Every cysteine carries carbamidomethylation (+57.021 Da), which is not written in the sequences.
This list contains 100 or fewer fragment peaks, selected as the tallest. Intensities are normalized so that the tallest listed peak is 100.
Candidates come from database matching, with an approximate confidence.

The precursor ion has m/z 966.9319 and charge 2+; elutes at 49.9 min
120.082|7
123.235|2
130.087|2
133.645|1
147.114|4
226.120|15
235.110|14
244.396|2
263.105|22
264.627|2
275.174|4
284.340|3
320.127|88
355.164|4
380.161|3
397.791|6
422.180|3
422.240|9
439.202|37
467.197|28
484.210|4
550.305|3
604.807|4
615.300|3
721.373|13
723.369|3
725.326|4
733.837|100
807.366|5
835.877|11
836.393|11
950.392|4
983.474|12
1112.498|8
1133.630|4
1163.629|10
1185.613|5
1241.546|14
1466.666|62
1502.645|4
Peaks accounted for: y1 +K 147.114, y2 +Q 275.174, y3 +F 422.240, y4 +Q 550.305, y6 +GN 721.373, y7 +D 836.393, y8 +F 983.474, y9 +E 1112.498, y10 +E 1241.546, y12 +PQ 1466.666, y12++ 733.837, y13++ +F 807.366, y14++ +G 835.877, b2 +DF 263.105, b3 +G 320.127, b4 +F 467.197, b8 950.392, y1-NH3 130.087, y12-NH3++ 725.326, a2 235.110, a4 439.202, internal PQ 226.120, internal PQE 355.164, internal PQEE 484.210, immonium F 120.082
What it could be: {"DFGFPQEEFDGNQFQK": "near certain"}
Elemental formula: C88H117N21O29; Explained intensity: 90%; Observed mass: 1931.849 Da; Order taken from the database: D1-F2, P5-Q6, G11-N12

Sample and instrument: Sample from Homo sapiens. Ions fragmented via HCD.